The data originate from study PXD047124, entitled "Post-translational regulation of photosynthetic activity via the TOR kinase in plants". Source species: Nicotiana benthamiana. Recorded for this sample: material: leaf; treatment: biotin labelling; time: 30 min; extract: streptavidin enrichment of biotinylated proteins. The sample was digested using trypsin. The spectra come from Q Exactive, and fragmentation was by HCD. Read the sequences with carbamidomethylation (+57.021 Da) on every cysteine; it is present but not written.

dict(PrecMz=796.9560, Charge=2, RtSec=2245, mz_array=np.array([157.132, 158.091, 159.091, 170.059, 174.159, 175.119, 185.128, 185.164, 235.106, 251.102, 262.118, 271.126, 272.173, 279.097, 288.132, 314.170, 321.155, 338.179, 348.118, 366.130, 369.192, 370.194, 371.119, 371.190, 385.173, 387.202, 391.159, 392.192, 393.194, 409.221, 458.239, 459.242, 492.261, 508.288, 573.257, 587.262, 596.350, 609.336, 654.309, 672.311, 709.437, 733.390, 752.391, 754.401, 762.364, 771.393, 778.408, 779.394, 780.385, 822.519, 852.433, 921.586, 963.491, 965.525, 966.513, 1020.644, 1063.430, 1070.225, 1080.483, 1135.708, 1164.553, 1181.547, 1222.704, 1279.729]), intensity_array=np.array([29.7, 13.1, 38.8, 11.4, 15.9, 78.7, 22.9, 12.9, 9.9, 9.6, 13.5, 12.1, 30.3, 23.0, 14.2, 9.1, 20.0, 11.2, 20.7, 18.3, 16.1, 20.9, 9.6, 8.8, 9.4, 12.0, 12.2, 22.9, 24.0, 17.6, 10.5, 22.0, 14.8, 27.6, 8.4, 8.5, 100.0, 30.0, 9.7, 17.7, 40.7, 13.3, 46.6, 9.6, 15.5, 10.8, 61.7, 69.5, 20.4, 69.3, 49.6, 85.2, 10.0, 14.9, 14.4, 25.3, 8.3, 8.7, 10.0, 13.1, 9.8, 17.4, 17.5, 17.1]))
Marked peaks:
y1 +R	175.119
y2 +P	272.173
y6	596.350
y7 +I	709.437
y8 +I	822.519
y9 +V	921.586
y10 +V	1020.644
y12 +SD	1222.704
y13 +G	1279.729
b2 +AL	185.128
b3 +E	314.170
b4 +G	371.190
b6 +SD	573.257
b7 +V	672.311
b8 +V	771.393
y1-NH3	158.091
b7-H2O	654.309
a2	157.132
Peptide candidates: {"ALEGSDVVIIPAGVPR": 0.99}
PTMs: none | Error: +2.6 ppm | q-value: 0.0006 | Observed mass: 1591.897 Da | Cleavage: one end was not made by the enzyme | Residues the ladder does not order: A1-L2, S5-D6, P11-V14